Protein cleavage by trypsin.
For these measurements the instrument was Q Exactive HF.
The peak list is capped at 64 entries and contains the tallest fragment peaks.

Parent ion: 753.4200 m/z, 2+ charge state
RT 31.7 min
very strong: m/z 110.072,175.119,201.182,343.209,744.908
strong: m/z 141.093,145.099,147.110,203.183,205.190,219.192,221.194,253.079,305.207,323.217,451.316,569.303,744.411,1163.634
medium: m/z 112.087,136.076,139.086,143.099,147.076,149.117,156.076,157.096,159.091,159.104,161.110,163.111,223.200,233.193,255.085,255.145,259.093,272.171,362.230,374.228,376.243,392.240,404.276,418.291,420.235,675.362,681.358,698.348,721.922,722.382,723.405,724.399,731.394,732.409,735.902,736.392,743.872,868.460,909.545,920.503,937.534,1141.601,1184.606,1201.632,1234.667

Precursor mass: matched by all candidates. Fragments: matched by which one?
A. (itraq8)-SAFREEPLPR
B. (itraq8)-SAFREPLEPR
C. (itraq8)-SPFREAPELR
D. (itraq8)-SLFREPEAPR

It's D: (itraq8)-SLFREPEAPR. Matched b and y ions per candidate: 4 for A, 4 for B, 2 for C and 9 for D.

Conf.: firm
Marked peaks:
744.908	precursor-NH3++
175.119	y1
343.209	y3
569.303	y5
744.411	precursor-H2O++
1163.634	b7
255.145	y2-NH3
272.171	y2
392.240	b1
937.534	b5
112.087	immonium R-NH3
909.545	a5
920.503	b5-NH3
698.348	y6
1234.667	b8